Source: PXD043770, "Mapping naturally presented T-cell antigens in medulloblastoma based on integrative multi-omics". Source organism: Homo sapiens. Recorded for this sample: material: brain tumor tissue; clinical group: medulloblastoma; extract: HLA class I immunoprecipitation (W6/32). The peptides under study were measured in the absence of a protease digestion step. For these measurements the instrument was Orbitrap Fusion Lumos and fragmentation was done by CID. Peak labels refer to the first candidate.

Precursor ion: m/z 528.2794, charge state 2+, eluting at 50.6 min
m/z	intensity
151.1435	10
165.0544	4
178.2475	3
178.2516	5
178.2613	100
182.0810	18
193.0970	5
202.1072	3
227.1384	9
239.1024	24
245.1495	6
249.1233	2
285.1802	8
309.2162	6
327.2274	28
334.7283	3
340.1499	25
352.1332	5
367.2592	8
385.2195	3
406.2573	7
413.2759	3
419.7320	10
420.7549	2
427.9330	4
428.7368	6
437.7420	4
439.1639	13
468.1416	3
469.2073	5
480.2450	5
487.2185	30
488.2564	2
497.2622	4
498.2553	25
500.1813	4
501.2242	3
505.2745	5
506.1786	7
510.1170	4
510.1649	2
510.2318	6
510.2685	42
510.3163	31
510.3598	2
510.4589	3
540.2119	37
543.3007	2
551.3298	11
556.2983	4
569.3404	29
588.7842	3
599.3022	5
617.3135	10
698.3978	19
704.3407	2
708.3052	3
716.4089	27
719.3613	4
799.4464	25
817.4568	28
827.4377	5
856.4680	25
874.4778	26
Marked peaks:
182.0810  y1
239.1024  y2
249.1233  internal-FT
340.1499  y3
385.2195  b3
428.7368  b8-18^2+
437.7420  b8^2+
469.2073  y4-18
487.2185  y4
551.3298  b5-18
569.3404  b5
698.3978  b6-18
716.4089  b6
799.4464  b7-18
817.4568  b7
827.4377  y7
856.4680  b8-18
874.4778  b8
Candidates:
* EVRAIFTGY [confident]
Modifications: none | Chemical formula: C49H74N12O14 | Theoretical neutral mass: 1054.5447 Da | Bonds covered: 6 of 8 | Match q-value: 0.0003 | Protein's organism: Homo sapiens | Precursor neutral mass: 1054.544 Da | Residues the ladder does not order: E1-V2, A4-I5
Likely also present: EVTSVTSWM[+15.9949] (2+, m/z 528.24): y2 352.1332, y3 439.1639, y4 540.2119, b6 617.3135, b7 704.3407